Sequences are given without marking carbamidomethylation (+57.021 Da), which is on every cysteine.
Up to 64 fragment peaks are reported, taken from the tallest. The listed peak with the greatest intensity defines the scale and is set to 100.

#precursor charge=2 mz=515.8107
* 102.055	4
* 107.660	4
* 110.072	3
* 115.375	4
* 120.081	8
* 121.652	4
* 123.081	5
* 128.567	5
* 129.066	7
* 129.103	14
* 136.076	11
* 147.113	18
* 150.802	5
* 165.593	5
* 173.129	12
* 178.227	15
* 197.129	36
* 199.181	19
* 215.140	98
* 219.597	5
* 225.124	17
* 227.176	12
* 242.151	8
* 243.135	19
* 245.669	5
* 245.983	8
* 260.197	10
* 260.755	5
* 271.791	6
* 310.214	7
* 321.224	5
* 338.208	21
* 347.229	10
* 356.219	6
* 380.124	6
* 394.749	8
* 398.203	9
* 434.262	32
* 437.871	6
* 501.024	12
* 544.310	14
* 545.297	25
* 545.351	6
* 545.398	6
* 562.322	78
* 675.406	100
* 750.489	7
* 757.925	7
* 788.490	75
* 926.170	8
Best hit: EIIIQSSLK
Confidence: 99%
Mods: none
Calculated monoisotopic mass: 1029.6070 Da
Matched intensity: 72%
Backbone bonds with an ion: 7 of 8
Source protein: Aurora kinase (PBANKA_0407400, A0A509AG95)
Location: 1494-1502
Organism: Plasmodium berghei
Annotation: 102.055 [a1]; 129.103 [y1-H2O]; 147.113 [y1]; 199.181 [internal-II-CO]; 215.140 [a2]; 225.124 [b2-H2O]; 227.176 [internal-II]; 242.151 [internal-IQ]; 243.135 [b2]; 260.197 [y2]; 338.208 [y6^2+]; 347.229 [y3]; 356.219 [b3]; 394.749 [y7^2+]; 434.262 [y4]; 544.310 [y5-H2O]; 545.297 [y5-NH3]; 562.322 [y5]; 675.406 [y6]; 788.490 [y7]

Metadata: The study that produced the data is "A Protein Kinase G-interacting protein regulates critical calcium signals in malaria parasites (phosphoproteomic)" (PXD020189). The origin of the sample is Plasmodium berghei ANKA. The study examines how the cGMP-dependent protein kinase PKG controls calcium signals in malaria parasites through its partner protein ICM1. Phosphoproteomic analysis in Plasmodium berghei gametocytes maps a densely phosphorylated ICM1 region whose phosphorylation depends on PKG activity. Sample details: strain: ANKA. Protease: trypsin. The mass spectrometer was Orbitrap Fusion Lumos.